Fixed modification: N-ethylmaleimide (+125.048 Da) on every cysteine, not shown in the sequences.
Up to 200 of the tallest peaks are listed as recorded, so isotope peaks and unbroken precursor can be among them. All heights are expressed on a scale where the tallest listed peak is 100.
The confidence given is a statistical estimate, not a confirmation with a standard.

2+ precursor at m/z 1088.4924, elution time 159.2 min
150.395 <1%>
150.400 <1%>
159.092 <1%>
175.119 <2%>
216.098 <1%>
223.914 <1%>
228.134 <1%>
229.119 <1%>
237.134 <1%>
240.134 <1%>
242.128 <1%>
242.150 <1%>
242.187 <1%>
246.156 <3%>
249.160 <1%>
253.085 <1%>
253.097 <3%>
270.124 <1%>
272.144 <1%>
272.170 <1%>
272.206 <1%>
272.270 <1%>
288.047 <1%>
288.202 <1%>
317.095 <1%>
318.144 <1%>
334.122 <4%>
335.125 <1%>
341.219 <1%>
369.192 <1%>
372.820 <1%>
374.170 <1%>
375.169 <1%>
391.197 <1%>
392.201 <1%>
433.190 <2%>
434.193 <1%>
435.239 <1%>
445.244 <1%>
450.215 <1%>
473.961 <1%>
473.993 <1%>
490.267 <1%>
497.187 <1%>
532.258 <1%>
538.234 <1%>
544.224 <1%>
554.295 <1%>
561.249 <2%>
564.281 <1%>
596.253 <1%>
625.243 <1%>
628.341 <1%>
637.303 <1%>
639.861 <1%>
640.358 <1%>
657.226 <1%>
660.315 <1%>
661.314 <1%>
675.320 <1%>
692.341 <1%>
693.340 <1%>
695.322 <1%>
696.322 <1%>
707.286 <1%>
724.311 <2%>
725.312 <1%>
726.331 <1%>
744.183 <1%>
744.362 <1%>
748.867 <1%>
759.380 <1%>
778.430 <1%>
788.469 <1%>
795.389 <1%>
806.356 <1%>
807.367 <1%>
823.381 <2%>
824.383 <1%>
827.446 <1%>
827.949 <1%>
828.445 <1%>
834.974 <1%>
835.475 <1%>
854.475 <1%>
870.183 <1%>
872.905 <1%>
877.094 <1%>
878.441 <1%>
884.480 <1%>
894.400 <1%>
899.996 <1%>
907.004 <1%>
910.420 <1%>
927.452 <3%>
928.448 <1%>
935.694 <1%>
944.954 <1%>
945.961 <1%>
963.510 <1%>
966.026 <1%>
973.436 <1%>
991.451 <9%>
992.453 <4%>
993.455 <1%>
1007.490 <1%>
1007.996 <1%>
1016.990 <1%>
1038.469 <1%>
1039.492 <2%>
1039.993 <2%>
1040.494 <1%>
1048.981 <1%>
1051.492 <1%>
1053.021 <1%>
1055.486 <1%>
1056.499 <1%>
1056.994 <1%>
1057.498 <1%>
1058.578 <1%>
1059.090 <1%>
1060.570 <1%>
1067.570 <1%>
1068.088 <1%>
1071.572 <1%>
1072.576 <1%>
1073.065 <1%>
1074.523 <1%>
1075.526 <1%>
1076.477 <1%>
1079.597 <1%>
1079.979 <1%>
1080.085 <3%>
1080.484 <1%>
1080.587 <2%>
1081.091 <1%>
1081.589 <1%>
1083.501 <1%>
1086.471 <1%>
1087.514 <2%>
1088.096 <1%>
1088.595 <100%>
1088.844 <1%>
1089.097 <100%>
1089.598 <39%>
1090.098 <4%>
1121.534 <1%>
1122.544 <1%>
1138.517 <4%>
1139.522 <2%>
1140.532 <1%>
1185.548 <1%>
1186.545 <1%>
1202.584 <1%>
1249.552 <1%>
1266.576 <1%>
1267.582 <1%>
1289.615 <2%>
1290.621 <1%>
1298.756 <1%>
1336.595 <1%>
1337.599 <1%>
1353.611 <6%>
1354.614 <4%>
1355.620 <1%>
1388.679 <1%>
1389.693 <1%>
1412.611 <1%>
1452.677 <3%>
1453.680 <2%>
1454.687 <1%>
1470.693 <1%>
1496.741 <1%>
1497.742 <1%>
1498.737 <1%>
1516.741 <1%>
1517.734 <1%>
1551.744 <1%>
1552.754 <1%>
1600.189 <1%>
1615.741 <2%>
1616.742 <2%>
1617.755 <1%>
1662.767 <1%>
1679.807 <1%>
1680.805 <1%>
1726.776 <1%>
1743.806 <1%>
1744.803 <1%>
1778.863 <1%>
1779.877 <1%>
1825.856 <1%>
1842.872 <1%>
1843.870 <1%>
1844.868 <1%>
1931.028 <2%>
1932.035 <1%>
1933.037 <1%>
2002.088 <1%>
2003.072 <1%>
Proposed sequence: WM(+15.99)VQYVSQFPSDQEM(+15.99)IR
Est. probability: 99%
Modifications: oxidation on M2 and oxidation on M15; Chemical formula: C96H142N24O30S2; Error: -2.9 ppm; Share of listed intensity explained: 25%; Backbone bonds with an ion: 14 of 16; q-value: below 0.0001; Stretches of unproven order: W1-M2, S11-D12
Peaks accounted for: 159.092 -> W immonium; 175.119 -> y_1; 216.098 -> internal SQ; 228.134 -> internal VQ; 270.124 -> b_2-CH4SO; 288.202 -> y_2; 334.122 -> b_2; 335.125 -> b_2+i; 369.192 -> b_3-CH4SO; 375.169 -> internal M(+15.99)VQ; 391.197 -> internal VQY; 392.201 -> internal VQY+i; 433.190 -> b_3; 434.193 -> b_3+i; 435.239 -> y_3; 490.267 -> internal VQYV; 538.234 -> internal M(+15.99)VQY; 544.224 -> b_4-NH3; 561.249 -> b_4; 564.281 -> y_4; 628.341 -> y_5-CH4SO; 660.315 -> b_5-CH4SO; 661.314 -> b_5-CH4SO+i; 675.320 -> y_5-NH3; 692.341 -> y_5; 693.340 -> y_5+i; 696.322 -> a_5; 707.286 -> b_5-NH3; 724.311 -> b_5; 725.312 -> b_5+i; 759.380 -> b_6-CH4SO; 795.389 -> a_6; 806.356 -> b_6-NH3; 823.381 -> b_6; 824.383 -> b_6+i; 894.400 -> y_7; 910.420 -> b_7; 927.452 -> y_8-CH4SO; 928.448 -> y_8-CH4SO+i; 973.436 -> y_8-H2O; 991.451 -> y_8; 992.453 -> y_8+i; 993.455 -> y_8+2i; 1038.469 -> b_8; 1056.499 -> precursor-CH4SO²⁺; 1056.994 -> precursor-CH4SO²⁺+i; 1057.498 -> precursor-CH4SO²⁺+2i; 1074.523 -> y_9-CH4SO; 1075.526 -> y_9-CH4SO+i; 1079.979 -> precursor-NH3²⁺; 1080.484 -> precursor-NH3²⁺+i; 1138.517 -> y_9; 1139.522 -> y_9+i; 1140.532 -> y_9+2i; 1185.548 -> b_9; 1186.545 -> b_9+i; 1202.584 -> y_10-CH4SO; 1249.552 -> y_10-NH3; 1266.576 -> y_10; 1267.582 -> y_10+i; 1289.615 -> y_11-CH4SO; 1290.621 -> y_11-CH4SO+i; 1336.595 -> y_11-NH3; 1337.599 -> y_11-NH3+i; 1353.611 -> y_11; 1354.614 -> y_11+i; 1355.620 -> y_11+2i; 1388.679 -> y_12-CH4SO; 1389.693 -> y_12-CH4SO+i; 1452.677 -> y_12; 1453.680 -> y_12+i; 1454.687 -> y_12+2i; 1551.744 -> y_13-CH4SO; 1552.754 -> y_13-CH4SO+i; 1615.741 -> y_13; 1616.742 -> y_13+i; 1617.755 -> y_13+2i; 1679.807 -> y_14-CH4SO; 1680.805 -> y_14-CH4SO+i; 1726.776 -> y_14-NH3; 1743.806 -> y_14; 1744.803 -> y_14+i; 1778.863 -> y_15-CH4SO; 1779.877 -> y_15-CH4SO+i; 1825.856 -> y_15-NH3; 1842.872 -> y_15; 1843.870 -> y_15+i; 1844.868 -> y_15+2i

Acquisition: The sample is from Drosophila melanogaster. Experimental condition: strain: S2R+; material: cells; genotype: control knockdown (lacZ dsRNA). Cleavage enzyme: trypsin. Instrument: Q Exactive Plus; fragmentation: HCD.